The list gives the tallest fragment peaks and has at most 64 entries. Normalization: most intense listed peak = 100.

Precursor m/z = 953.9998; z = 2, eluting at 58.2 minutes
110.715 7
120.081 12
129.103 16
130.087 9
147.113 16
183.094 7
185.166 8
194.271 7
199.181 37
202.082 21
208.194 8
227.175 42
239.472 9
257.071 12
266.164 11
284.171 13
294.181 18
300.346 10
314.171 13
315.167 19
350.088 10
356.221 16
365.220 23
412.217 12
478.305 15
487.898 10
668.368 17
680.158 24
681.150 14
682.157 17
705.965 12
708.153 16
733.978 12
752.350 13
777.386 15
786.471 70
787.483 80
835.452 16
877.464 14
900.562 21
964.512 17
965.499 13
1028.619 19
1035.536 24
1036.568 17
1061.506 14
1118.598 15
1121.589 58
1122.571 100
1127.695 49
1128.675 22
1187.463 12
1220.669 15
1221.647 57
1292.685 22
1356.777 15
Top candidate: LLEATSAVSAQ(+0.98)VEELAFK
ID confidence: highly likely, 90%
PTMs: deamidation on Q11; Error: -4.4 ppm; Bond coverage: 12 of 17; Taxon: Homo sapiens; Residues the ladder does not order: A4-S6, V12-E14
Fragment matches:
m/z 1122.571: y10
m/z 1221.647: y11
m/z 227.175: b2
m/z 199.181: a2
m/z 1035.536: y9
m/z 365.220: y3
m/z 1292.685: y12
m/z 294.181: y2
m/z 964.512: y8
m/z 668.368: b7-H2O
m/z 129.103: y1-H2O
m/z 356.221: b3
m/z 835.452: y7
m/z 147.113: y1
m/z 478.305: y4
m/z 314.171: int(LEA)
m/z 120.081: F immonium
m/z 130.087: y1-NH3

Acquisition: The sample material stems from Homo sapiens. The digest was prepared with trypsin. Fragmentation = HCD.